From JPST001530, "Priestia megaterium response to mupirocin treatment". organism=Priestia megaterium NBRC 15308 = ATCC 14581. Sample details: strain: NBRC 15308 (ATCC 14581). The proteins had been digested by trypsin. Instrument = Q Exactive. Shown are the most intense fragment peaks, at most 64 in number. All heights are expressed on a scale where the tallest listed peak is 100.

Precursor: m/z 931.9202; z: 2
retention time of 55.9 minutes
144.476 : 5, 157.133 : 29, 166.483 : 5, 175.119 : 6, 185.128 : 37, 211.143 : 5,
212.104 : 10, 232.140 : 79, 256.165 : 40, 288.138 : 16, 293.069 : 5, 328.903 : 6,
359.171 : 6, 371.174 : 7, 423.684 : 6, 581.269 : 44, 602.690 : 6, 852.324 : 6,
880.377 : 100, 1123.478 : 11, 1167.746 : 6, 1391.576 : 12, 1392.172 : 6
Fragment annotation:
- 175.119: y1
- 232.140: y2
- 581.269: y5
- 880.377: y8
- 1123.478: y11
- 1391.576: y14
- 185.128: b2
- 256.165: b3
- 157.133: a2
- 212.104: internal PN
- 288.138: internal ALC
- 371.174: internal LCGP
What it could be:
- AIALCGPNGGEPSDYADGR	90%
Molecular formula: C77H119N23O29S; Monoisotopic mass: 1861.8265 Da; Precursor mass error: -0.3 ppm; Backbone bonds with an ion: 8 of 18; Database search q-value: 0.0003; From protein: Iron-containing alcohol dehydrogenase family protein (BG04_639, A0A0B6AJ55); Residues whose order the peaks leave open: A1-I2, L4-C5, G6-N8, G9-E11, P12-D14, Y15-D17